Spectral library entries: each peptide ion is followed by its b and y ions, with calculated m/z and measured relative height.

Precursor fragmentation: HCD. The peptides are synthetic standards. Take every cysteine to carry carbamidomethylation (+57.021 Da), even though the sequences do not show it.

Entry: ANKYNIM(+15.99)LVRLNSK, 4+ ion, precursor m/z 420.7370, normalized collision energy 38
147.113 [100] [y1]
186.087 [18] [b2]
234.145 [57] [y2]
309.190 [6] [y5++]
314.182 [11] [b3]
348.188 [23] [y3]
358.724 [30] [y6++]
415.266 [64] [y7++]
456.255 [5] [y11+++]
461.272 [17] [y4]
477.246 [27] [b4]
488.784 [33] [y8++]
545.326 [15] [y9++]
591.289 [25] [b5]
602.348 [15] [y10++]
617.373 [43] [y5]
683.879 [9] [y11++]
704.373 [5] [b6]
716.441 [68] [y6]
829.525 [56] [y7]
976.561 [17] [y8]

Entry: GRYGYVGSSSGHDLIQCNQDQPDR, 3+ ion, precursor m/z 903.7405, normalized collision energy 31
175.119 [10] [y1]
214.130 [2] [b2]
377.188 [1] [b7++]
377.193 [1] [b3]
387.199 [16] [y3]
434.215 [1] [b4]
515.257 [20] [y4]
516.712 [1] [y8++]
580.741 [1] [y9++]
597.278 [3] [b5]
604.776 [9] [b12++]
630.284 [5] [y5]
637.283 [1] [y10++]
662.289 [100] [b13++]
696.346 [6] [b6]
718.831 [43] [b14++]
753.368 [3] [b7]
758.343 [4] [y6]
775.373 [16] [b15++]
819.868 [2] [y13++]
839.403 [9] [b16++]
840.400 [6] [b8]
848.379 [2] [y14++]
872.386 [7] [y7]
919.418 [2] [b17++]
927.432 [3] [b9]
935.411 [1] [y16++]
976.439 [1] [b18++]
978.927 [1] [y17++]
1007.438 [2] [y18++]
1014.464 [3] [b10]
1032.416 [16] [y8]
1040.469 [1] [b19++]
1071.485 [12] [b11]
1097.982 [5] [b20++]
1160.475 [24] [y9]
1162.011 [3] [b21++]
1208.544 [2] [b12]
1268.051 [1] [b23++]
1273.559 [13] [y10]
1323.571 [3] [b13]
1386.643 [7] [y11]
1436.655 [1] [b14]
1501.670 [6] [y12]
1549.739 [2] [b15]
1677.798 [1] [b16]

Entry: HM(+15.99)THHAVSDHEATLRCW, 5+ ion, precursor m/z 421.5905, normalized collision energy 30
205.097 [32] [y1]
262.108 [4] [b4++]
285.102 [23] [b2]
330.637 [68] [b5++]
365.128 [14] [y2]
366.156 [43] [b6++]
386.149 [12] [b3]
390.502 [49] [b10+++]
415.690 [15] [b7++]
433.516 [58] [b11+++]
457.195 [32] [b12+++]
459.206 [44] [b8++]
490.877 [7] [b13+++]
516.719 [100] [b9++]
521.229 [70] [y3]
523.208 [69] [b4]
585.249 [27] [b10++]
634.313 [14] [y4]
735.361 [10] [y5]
806.398 [15] [y6]
1032.432 [5] [b9]

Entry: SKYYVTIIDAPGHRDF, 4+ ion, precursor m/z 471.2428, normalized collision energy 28
166.086 [100] [y1]
216.134 [7] [b2]
219.111 [3] [y3++]
267.133 [4] [y7+++]
281.113 [3] [y2]
287.640 [3] [y4++]
343.170 [5] [y9+++]
364.677 [38] [y6++]
400.196 [26] [y7++]
457.709 [19] [y8++]
514.251 [46] [y9++]
542.261 [14] [b4]
570.793 [12] [y10++]
621.317 [32] [y11++]
631.295 [7] [y5]
641.329 [12] [b5]
654.845 [5] [b12++]
728.347 [47] [y6]
742.377 [12] [b6]
799.385 [9] [y7]
855.461 [6] [b7]
914.411 [10] [y8]
1027.496 [5] [y9]

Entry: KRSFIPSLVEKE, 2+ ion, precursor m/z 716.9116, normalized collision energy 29
148.060 [6] [y1]
276.155 [100] [y2]
285.203 [5] [b2]
372.235 [2] [b3]
405.198 [47] [y3]
408.740 [9] [b7++]
465.282 [36] [b8++]
504.266 [17] [y4]
514.816 [32] [b9++]
519.304 [7] [b4]
579.338 [42] [b10++]
617.350 [6] [y5]
632.388 [76] [b5]
643.385 [64] [b11++]
704.383 [3] [y6]
729.441 [4] [b6]
801.435 [34] [y7]
816.473 [12] [b7]
914.519 [2] [y8]
929.557 [41] [b8]
1028.625 [73] [b9]
1148.620 [3] [y10]
1157.668 [87] [b10]

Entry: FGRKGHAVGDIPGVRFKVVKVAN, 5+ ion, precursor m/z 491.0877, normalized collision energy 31
133.061 [7] [y1]
204.098 [2] [y2]
205.097 [1] [b2]
216.134 [1] [y4++]
303.166 [1] [y3]
304.172 [1] [b9+++]
315.203 [1] [y6++]
342.190 [7] [b6++]
342.514 [5] [b10+++]
361.198 [1] [b3]
377.709 [10] [b7++]
379.250 [1] [y7++]
427.243 [11] [b8++]
431.261 [4] [y4]
438.607 [25] [y12+++]
455.754 [4] [b9++]
476.301 [1] [y13+++]
489.293 [1] [b4]
513.267 [100] [b10++]
516.623 [1] [b15+++]
530.330 [7] [y5]
546.315 [1] [b5]
569.809 [24] [b11++]
580.369 [2] [y10++]
608.344 [4] [b17+++]
608.880 [14] [y11++]
618.336 [1] [b12++]
629.398 [1] [y6]
636.039 [1] [y18+++]
641.367 [1] [b18+++]
657.406 [28] [y12++]
754.411 [1] [b7]
799.972 [1] [y15++]
1025.528 [1] [b10]

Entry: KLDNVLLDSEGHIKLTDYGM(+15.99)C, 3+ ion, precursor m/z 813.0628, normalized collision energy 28
179.048 [100] [y1]
242.186 [6] [b2]
326.084 [28] [y2]
342.208 [2] [b6++]
357.213 [10] [b3]
383.105 [18] [y3]
471.256 [1] [b4]
546.169 [11] [y4]
570.325 [10] [b5]
627.286 [2] [y10++]
655.797 [3] [y11++]
661.196 [3] [y5]
661.341 [21] [b12++]
717.883 [8] [b13++]
762.243 [2] [y6]
763.834 [4] [y13++]
781.930 [5] [b14++]
796.493 [6] [b7]
821.348 [1] [y14++]
838.473 [7] [b15++]
877.890 [2] [y15++]
888.996 [6] [b16++]
911.520 [10] [b8]
934.432 [6] [y16++]
946.510 [13] [b17++]
983.966 [2] [y17++]
998.552 [2] [b9]
1003.422 [7] [y8]
1028.042 [15] [b18++]
1040.988 [2] [y18++]
1056.552 [17] [b19++]
1116.506 [6] [y9]
1127.594 [3] [b10]
1130.070 [13] [b20++]
1155.043 [5] [y20++]
1184.616 [7] [b11]
1310.587 [2] [y11]
1321.675 [4] [b12]
1434.759 [4] [b13]
1641.688 [2] [y14]

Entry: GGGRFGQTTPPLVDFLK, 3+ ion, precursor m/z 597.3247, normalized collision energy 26
147.113 [2] [y1]
260.197 [1] [y2]
328.173 [1] [b4]
330.664 [2] [b7++]
381.188 [4] [b8++]
407.265 [4] [y3]
416.252 [7] [y7++]
431.712 [5] [b9++]
464.779 [100] [y8++]
475.241 [1] [b5]
480.238 [1] [b10++]
515.303 [2] [y9++]
522.292 [6] [y4]
528.765 [1] [b11++]
532.263 [1] [b6]
621.361 [2] [y5]
660.321 [11] [b7]
734.445 [3] [y6]
761.369 [7] [b8]
809.951 [1] [y14++]
831.497 [27] [y7]
838.462 [3] [y15++]
862.417 [40] [b9]
928.550 [72] [y8]
1029.598 [3] [y9]
1130.646 [1] [y10]

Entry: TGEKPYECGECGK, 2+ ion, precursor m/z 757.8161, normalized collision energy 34
159.076 [12] [b2]
204.134 [12] [y2]
288.119 [12] [b3]
364.165 [19] [y3]
550.213 [14] [y9++]
614.260 [12] [y10++]
710.260 [8] [y6]
839.302 [16] [y7]
1002.366 [11] [y8]
1099.418 [100] [y9]

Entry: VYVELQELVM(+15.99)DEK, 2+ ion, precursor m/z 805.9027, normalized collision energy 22
147.113 [18] [y1]
263.139 [100] [b2]
276.155 [11] [y2]
362.207 [48] [b3]
391.182 [35] [y3]
491.250 [51] [b4]
538.218 [75] [y4]
560.781 [8] [y9++]
604.334 [57] [b5]
625.303 [6] [y10++]
637.286 [63] [y5]
674.837 [74] [y11++]
732.393 [34] [b6]
750.370 [49] [y6]
756.369 [19] [y12++]
861.435 [34] [b7]
879.413 [75] [y7]
974.519 [39] [b8]
1007.471 [100] [y8]
1073.588 [34] [b9]
1120.555 [60] [y9]
1220.623 [14] [b10]
1249.598 [72] [y10]
1335.650 [6] [b11]
1348.667 [48] [y11]
1464.693 [9] [b12]
1511.730 [1] [y12]

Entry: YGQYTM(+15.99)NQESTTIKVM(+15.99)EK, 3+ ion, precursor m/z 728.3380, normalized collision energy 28
147.113 [12] [y1]
221.092 [16] [b2]
349.151 [52] [b3]
423.191 [5] [y3]
512.214 [6] [b4]
522.259 [10] [y4]
526.786 [7] [y9++]
613.262 [4] [b5]
650.354 [21] [y5]
712.359 [31] [y12++]
763.438 [11] [y6]
785.876 [40] [y13++]
836.400 [100] [y14++]
864.486 [5] [y7]
917.932 [85] [y15++]
965.534 [4] [y8]
981.961 [6] [y16++]
1010.472 [32] [y17++]